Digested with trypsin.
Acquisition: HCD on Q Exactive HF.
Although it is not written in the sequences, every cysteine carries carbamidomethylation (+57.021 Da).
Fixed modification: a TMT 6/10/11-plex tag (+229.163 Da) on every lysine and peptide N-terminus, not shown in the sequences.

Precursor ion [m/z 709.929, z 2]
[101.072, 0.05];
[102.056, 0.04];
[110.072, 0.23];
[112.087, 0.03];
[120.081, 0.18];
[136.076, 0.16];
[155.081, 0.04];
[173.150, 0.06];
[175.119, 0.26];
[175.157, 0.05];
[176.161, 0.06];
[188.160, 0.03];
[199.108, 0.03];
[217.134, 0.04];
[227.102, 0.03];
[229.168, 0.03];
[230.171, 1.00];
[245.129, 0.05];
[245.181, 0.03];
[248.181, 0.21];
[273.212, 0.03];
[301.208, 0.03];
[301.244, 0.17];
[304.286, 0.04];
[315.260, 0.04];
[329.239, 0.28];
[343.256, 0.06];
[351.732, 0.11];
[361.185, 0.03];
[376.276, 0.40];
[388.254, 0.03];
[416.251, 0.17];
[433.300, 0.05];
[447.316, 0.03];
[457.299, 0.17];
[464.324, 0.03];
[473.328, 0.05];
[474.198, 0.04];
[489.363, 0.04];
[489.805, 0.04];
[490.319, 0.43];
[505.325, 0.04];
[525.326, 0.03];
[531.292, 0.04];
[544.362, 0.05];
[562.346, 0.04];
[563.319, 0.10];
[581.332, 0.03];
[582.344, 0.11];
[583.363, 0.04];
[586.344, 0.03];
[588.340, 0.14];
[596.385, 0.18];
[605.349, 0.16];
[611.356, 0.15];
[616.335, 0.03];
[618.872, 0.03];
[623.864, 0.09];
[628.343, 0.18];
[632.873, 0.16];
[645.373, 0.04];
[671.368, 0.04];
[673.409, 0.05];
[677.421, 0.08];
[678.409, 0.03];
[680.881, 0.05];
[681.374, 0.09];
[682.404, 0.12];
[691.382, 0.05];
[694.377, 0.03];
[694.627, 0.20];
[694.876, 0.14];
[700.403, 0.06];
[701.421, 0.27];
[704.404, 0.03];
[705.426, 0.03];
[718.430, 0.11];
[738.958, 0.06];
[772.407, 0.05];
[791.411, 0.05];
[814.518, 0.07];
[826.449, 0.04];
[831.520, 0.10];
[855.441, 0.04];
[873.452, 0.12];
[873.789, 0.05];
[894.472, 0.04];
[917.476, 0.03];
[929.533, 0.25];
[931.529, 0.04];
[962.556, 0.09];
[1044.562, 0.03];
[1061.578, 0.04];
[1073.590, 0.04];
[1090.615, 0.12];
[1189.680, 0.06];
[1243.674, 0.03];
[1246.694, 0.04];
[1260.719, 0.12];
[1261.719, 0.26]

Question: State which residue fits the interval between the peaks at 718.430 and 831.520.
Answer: The peaks are 113.090 apart, matching leucine or isoleucine (L/I) with residue mass 113.084.

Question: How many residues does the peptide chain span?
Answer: It contains 8 residues.

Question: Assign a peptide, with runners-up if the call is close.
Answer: {"VQMLIDNK": "99%"}

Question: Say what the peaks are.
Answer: 101.07 [immonium Q] | 230.17 [cleaved tag] | 301.24 [a1] | 329.24 [b1] | 376.28 [y1] | 457.30 [b2] | 490.32 [y2] | 588.34 [b3] | 605.35 [y3] | 701.42 [b4] | 718.43 [y4] | 831.52 [y5] | 929.53 [b6] | 962.56 [y6] | 1073.59 [y7-NH3] | 1090.62 [y7]

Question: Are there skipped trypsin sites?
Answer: No, none.